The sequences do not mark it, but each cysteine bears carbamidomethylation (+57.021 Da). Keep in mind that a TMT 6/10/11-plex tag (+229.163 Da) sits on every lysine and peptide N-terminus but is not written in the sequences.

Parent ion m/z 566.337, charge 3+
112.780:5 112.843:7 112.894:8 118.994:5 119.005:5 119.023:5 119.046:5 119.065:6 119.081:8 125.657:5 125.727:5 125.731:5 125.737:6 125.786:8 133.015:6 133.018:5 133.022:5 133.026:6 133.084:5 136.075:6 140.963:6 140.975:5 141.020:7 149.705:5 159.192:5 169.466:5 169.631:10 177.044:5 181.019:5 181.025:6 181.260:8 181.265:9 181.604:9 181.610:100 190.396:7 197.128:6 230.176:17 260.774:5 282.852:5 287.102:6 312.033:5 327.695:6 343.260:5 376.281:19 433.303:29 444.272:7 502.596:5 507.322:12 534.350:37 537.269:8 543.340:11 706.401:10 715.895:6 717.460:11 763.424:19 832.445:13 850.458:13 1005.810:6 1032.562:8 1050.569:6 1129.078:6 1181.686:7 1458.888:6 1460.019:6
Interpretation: VDVYGSLSLTGK
Chance of being right: 99%
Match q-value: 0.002 | Measured neutral mass: 1695.989 Da | Specificity: one end was not made by the enzyme | Order not fixed by the main ion series: V1-D2, L7-S8
Ions assigned:
112.780 5 unassigned
112.843 7 unassigned
112.894 8 unassigned
118.994 5 unassigned
119.005 5 unassigned
119.023 5 unassigned
119.046 5 unassigned
119.065 6 unassigned
119.081 8 unassigned
125.657 5 unassigned
125.727 5 unassigned
125.731 5 unassigned
125.737 6 unassigned
125.786 8 unassigned
133.015 6 unassigned
133.018 5 unassigned
133.022 5 unassigned
133.026 6 unassigned
133.084 5 unassigned
136.075 6 Y immonium
140.963 6 unassigned
140.975 5 unassigned
141.020 7 unassigned
149.705 5 unassigned
159.192 5 unassigned
169.466 5 unassigned
169.631 10 unassigned
177.044 5 unassigned
181.019 5 unassigned
181.025 6 unassigned
181.260 8 unassigned
181.265 9 unassigned
181.604 9 unassigned
181.610 100 unassigned
190.396 7 unassigned
197.128 6 unassigned
230.176 17 unassigned
260.774 5 unassigned
282.852 5 unassigned
287.102 6 unassigned
312.033 5 unassigned
327.695 6 unassigned
343.260 5 unassigned
376.281 19 y1
433.303 29 y2
444.272 7 b2
502.596 5 unassigned
507.322 12 unassigned
534.350 37 y3
537.269 8 unassigned
543.340 11 b3
706.401 10 b4
715.895 6 unassigned
717.460 11 unassigned
763.424 19 b5
832.445 13 b6-H2O
850.458 13 b6
1005.810 6 unassigned
1032.562 8 b8-H2O
1050.569 6 b8
1129.078 6 unassigned
1181.686 7 unassigned
1458.888 6 unassigned
1460.019 6 unassigned

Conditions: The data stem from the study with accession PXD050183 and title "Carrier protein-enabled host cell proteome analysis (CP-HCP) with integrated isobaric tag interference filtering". Sample from Escherichia coli. Proteins were subjected to digestion with trypsin. Instrument: Orbitrap Fusion, HCD.